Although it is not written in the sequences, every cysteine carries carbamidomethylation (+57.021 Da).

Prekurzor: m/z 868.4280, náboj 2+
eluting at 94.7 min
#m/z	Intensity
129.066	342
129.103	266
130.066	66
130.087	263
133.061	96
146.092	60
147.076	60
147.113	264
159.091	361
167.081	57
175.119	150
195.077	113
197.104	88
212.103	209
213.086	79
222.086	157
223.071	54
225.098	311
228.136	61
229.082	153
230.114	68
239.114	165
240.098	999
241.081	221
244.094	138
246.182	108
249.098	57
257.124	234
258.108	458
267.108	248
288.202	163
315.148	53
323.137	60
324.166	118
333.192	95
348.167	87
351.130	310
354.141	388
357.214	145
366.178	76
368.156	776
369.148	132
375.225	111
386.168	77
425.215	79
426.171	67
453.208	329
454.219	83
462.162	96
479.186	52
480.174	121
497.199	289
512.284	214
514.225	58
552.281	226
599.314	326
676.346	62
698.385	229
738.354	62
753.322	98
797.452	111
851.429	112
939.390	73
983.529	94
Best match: [-17.0265]-QQQEQQWVVSHEVK
ID confidence: almost certain
PTMs: cyclisation to pyroglutamate on the N-terminus
Calculated mass: 1734.8325 Da
Share of listed intensity explained: 75%
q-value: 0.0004
From protein: Uncharacterized protein (CHLRE_03g161550v5, A8IFZ1)
Position in protein: 449-462
Species: Chlamydomonas reinhardtii
Precursor neutral mass: 1734.841 Da
Residues whose order the peaks leave open: Q1-Q2
Fragment matches: {"y1-18": 129.103, "y1-17": 130.087, "y1": 147.113, "imm W": 159.091, "internal-SH-28": 197.104, "a2": 212.103, "b2-18": 222.086, "b2-17": 223.071, "internal-SH": 225.098, "internal-QE-28": 230.114, "internal-HE-28": 239.114, "b2": 240.098, "y2": 246.182, "internal-HE-18": 249.098, "internal-QQ": 257.124, "internal-QE": 258.108, "internal-HE": 267.108, "internal-QW": 315.148, "internal-VSH": 324.166, "internal-HEV-18": 348.167, "b3-17": 351.130, "internal-SHE": 354.141, "y3-18": 357.214, "internal-HEV": 366.178, "b3": 368.156, "y3": 375.225, "internal-QQE": 386.168, "internal-VSHE": 453.208, "b4-18": 479.186, "b4-17": 480.174, "b4": 497.199, "y4": 512.284, "internal-QQEQ": 514.225, "y5": 599.314, "y6": 698.385, "b6": 753.322, "y7": 797.452, "b7": 939.390, "y8": 983.529}

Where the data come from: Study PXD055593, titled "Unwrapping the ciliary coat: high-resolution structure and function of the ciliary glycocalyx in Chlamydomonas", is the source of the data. The sample was taken from Chlamydomonas reinhardtii. Conditions of this sample: strain: M32; genotype: wild type; material: isolated cilia. Protease for the digest: trypsin. Fragmentation by HCD; spectra measured on Q Exactive HF.